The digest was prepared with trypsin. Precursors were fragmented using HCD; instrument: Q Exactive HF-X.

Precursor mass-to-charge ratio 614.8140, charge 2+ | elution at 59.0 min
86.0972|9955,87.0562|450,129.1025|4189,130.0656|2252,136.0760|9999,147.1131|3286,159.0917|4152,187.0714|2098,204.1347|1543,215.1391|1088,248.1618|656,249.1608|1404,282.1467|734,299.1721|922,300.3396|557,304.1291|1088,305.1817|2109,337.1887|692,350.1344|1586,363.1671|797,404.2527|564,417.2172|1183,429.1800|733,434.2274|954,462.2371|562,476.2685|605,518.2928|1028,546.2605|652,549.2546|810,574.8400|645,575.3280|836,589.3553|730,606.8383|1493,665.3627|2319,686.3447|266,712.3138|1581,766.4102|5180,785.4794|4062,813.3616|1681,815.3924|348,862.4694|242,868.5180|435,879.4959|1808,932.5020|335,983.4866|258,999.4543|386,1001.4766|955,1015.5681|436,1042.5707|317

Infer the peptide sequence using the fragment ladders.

The neutral mass is 1227.613 Da for the 2+ precursor at m/z 614.8140.

y fragments, read from the C-terminus, starting with one water and one proton (19.018):
y1 147.1131: +128.0953 = K
y2 204.1347: +57.0216 = G
y3 305.1817: +101.0470 = T
y4 404.2527: +99.0710 = V
y5 518.2928: +114.0401 = N
y6 665.3627: +147.0699 = F
y7 766.4102: +101.0475 = T
y8 879.4959: +113.0857 = L/I
What is left from the last y ion to MH+: 349.12 = a gap that fits W + Y (order open)

The b-ion series, read from the N-terminus, with a start of 1.007 (one proton):
b 187.0714: +186.0641 = a gap that fits W, or A + D, or E + G (order open)
b 350.1344: +163.0630 = Y

Putting the steps together: (186.0641 Da)YLTFNVTGK. This is not a full sequence. L stands for leucine or isoleucine, which have the same mass.

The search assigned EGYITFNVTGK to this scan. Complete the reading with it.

The gap of 186.0641 is EG, calculated 186.064.
Calculated mass 1227.614 Da; observed 1227.613 Da.

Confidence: 0.99
Peaks accounted for: imm. L/I 86.0972; imm. N 87.0562; y1-H2O 129.1025; imm. Y 136.0760; y1 147.1131; b2 187.0714; y2 204.1347; int. IT 215.1391; y3 305.1817; b3 350.1344; int. TFN 363.1671; y4 404.2527; int. TFNV 462.2371; y5 518.2928; b5-H2O 546.2605; y6 665.3627; y7 766.4102; y8-NH3 862.4694; y8 879.4959